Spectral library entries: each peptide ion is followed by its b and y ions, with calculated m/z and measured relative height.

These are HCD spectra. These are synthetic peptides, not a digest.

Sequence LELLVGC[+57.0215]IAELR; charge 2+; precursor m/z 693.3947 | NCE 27
175.119[3] [y_1]
243.134[49] [b_2]
288.203[6] [y_2]
356.218[56] [b_3]
417.246[5] [y_3]
459.247[4] [y_8²⁺]
469.302[19] [b_4]
488.283[7] [y_4]
515.789[3] [y_9²⁺]
568.370[7] [b_5]
572.331[7] [y_10²⁺]
601.367[5] [y_5]
625.392[1] [b_6]
761.397[11] [y_6]
818.419[100] [y_7]
917.487[62] [y_8]
1030.571[22] [y_9]
1143.655[13] [y_10]

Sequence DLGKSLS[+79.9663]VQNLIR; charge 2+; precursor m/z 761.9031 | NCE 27
175.119[28] [y_1]
229.118[9] [b_2]
286.140[6] [b_3]
288.203[13] [y_2]
401.287[8] [y_3]
414.235[22] [b_4]
501.267[23] [b_5]
515.330[16] [y_4]
614.351[21] [b_6]
619.337[14] [y_10²⁺]
643.389[34] [y_5]
647.848[44] [y_11²⁺]
704.390[100] [y_12²⁺]
742.457[27] [y_6]
909.455[35] [y_7]
1008.476[5] [b_9]
1022.539[13] [y_8]
1109.571[57] [y_9]
1348.687[7] [b_12]

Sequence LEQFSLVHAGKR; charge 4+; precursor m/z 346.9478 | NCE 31
175.119[40] [y_1]
216.140[3] [y_4²⁺]
243.134[19] [b_2]
284.669[100] [y_5²⁺]
303.214[2] [y_2]
334.204[41] [y_6²⁺]
360.235[21] [y_3]
371.193[23] [b_3]
390.746[23] [y_7²⁺]
431.272[66] [y_4]
434.262[25] [y_8²⁺]
507.796[4] [y_9²⁺]
518.261[4] [b_4]
568.331[51] [y_5]
667.400[15] [y_6]

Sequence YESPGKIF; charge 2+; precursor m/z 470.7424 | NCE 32
166.086[25] [y_1]
279.170[9] [y_2]
281.173[32] [y_5²⁺]
293.113[100] [b_2]
324.689[5] [y_6²⁺]
380.145[11] [b_3]
388.203[1] [b_7²⁺]
407.265[12] [y_3]
464.287[16] [y_4]
561.340[59] [y_5]
648.372[69] [y_6]
662.314[3] [b_6]
775.398[3] [b_7]
777.414[5] [y_7]

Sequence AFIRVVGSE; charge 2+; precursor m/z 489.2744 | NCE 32
148.060[100] [y_1]
219.113[17] [b_2]
235.092[25] [y_2]
292.114[14] [y_3]
488.298[45] [b_4]
587.366[25] [b_5]
646.352[35] [y_6]
686.435[60] [b_6]
743.456[49] [b_7]
759.436[91] [y_7]
830.488[32] [b_8]
906.504[10] [y_8]

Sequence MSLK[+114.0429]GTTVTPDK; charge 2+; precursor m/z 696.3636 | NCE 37
147.113[31] [y_1]
219.080[11] [b_2]
262.140[26] [y_2]
359.193[100] [y_3]
460.240[43] [y_4]
559.309[7] [y_5]
574.302[5] [b_4]
660.356[9] [y_6]
761.404[9] [y_7]
818.425[53] [y_8]
1060.563[20] [y_9]

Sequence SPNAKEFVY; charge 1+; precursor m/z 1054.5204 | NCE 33
182.081[1] [y_1]
185.092[28] [b_2]
281.150[2] [y_2]
299.135[37] [b_3]
370.172[100] [b_4]
498.267[51] [b_5]
627.310[95] [b_6]
685.356[21] [y_5]
774.378[70] [b_7]
870.436[2] [y_7]
873.446[55] [b_8]
967.488[3] [y_8]

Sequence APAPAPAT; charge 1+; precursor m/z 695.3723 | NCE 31
169.097[36] [b_2]
240.134[29] [b_3]
288.155[100] [y_3]
337.187[46] [b_4]
359.193[6] [y_4]
408.224[43] [b_5]
456.245[61] [y_5]
527.282[6] [y_6]
576.314[9] [b_7]

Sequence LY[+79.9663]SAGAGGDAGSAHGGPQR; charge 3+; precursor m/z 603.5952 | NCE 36
175.119[18] [y_1]
229.130[1] [y_4²⁺]
326.170[26] [y_6²⁺]
357.121[98] [b_2]
361.688[6] [y_7²⁺]
400.230[12] [y_3]
405.204[6] [y_8²⁺]
433.715[14] [y_9²⁺]
444.153[40] [b_3]
457.252[24] [y_4]
469.234[40] [y_10²⁺]
514.273[100] [y_5]
515.190[5] [b_4]
526.747[11] [y_11²⁺]
555.258[18] [y_12²⁺]
572.212[3] [b_5]
583.768[59] [y_13²⁺]
619.287[28] [y_14²⁺]
643.249[3] [b_6]
647.798[59] [y_15²⁺]
651.332[64] [y_6]
683.316[21] [y_16²⁺]
722.369[34] [y_7]
726.832[21] [y_17²⁺]
809.401[23] [y_8]
848.347[7] [y_18²⁺]
866.423[60] [y_9]
872.319[4] [b_9]
937.460[34] [y_10]
1052.487[13] [y_11]
1109.508[14] [y_12]
1166.530[34] [y_13]
1237.567[5] [y_14]
1294.588[7] [y_15]

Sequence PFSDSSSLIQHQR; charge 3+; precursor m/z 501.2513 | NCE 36
175.119[28] [y_1]
220.622[6] [y_3²⁺]
245.128[21] [b_2]
303.178[28] [y_2]
332.160[6] [b_3]
341.193[5] [y_5²⁺]
397.735[3] [y_6²⁺]
440.236[57] [y_3]
441.251[14] [y_7²⁺]
447.187[17] [b_4]
484.767[3] [y_8²⁺]
528.283[8] [y_9²⁺]
568.295[100] [y_4]
585.797[3] [y_10²⁺]
621.251[2] [b_6]
629.313[8] [y_11²⁺]
681.379[76] [y_5]
702.847[3] [y_12²⁺]
708.284[4] [b_7]
794.463[28] [y_6]
881.495[32] [y_7]
968.527[20] [y_8]
1055.559[15] [y_9]
1170.586[8] [y_10]
1257.618[6] [y_11]

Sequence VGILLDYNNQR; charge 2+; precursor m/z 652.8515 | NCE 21
157.097[2] [b_2]
175.119[5] [y_1]
270.181[48] [b_3]
303.178[4] [y_2]
383.265[47] [b_4]
417.220[8] [y_3]
461.723[3] [y_7²⁺]
496.349[32] [b_5]
518.265[25] [y_8²⁺]
531.263[18] [y_4]
574.807[17] [y_9²⁺]
603.317[8] [y_10²⁺]
611.376[15] [b_6]
694.327[32] [y_5]
774.440[5] [b_7]
809.354[100] [y_6]
888.483[2] [b_8]
922.438[85] [y_7]
1002.525[2] [b_9]
1035.522[38] [y_8]
1130.584[1] [b_10]
1148.606[2] [y_9]
1205.627[3] [y_10]

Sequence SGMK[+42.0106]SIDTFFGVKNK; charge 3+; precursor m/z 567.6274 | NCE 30
145.061[11] [b_2]
147.113[10] [y_1]
261.156[14] [y_2]
273.174[2] [y_5²⁺]
276.101[8] [b_3]
346.708[21] [y_6²⁺]
389.251[15] [y_3]
420.242[9] [y_7²⁺]
431.702[5] [b_8²⁺]
446.207[20] [b_4]
470.766[14] [y_8²⁺]
488.319[8] [y_4]
528.280[14] [y_9²⁺]
533.239[6] [b_5]
545.341[47] [y_5]
584.822[17] [y_10²⁺]
628.338[100] [y_11²⁺]
646.323[2] [b_6]
692.409[55] [y_6]
713.390[92] [y_12²⁺]
761.350[9] [b_7]
778.911[22] [y_13²⁺]
807.421[11] [y_14²⁺]
839.477[16] [y_7]
862.398[7] [b_8]
940.525[11] [y_8]
1009.466[2] [b_9]
1055.552[22] [y_9]
1168.636[4] [y_10]
1255.668[7] [y_11]

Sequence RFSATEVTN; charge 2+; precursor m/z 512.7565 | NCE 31
133.061[76] [y_1]
234.108[51] [y_2]
446.730[11] [b_8²⁺]
462.246[4] [b_4]
563.294[8] [b_5]
692.336[100] [b_6]
791.405[64] [b_7]
892.452[37] [b_8]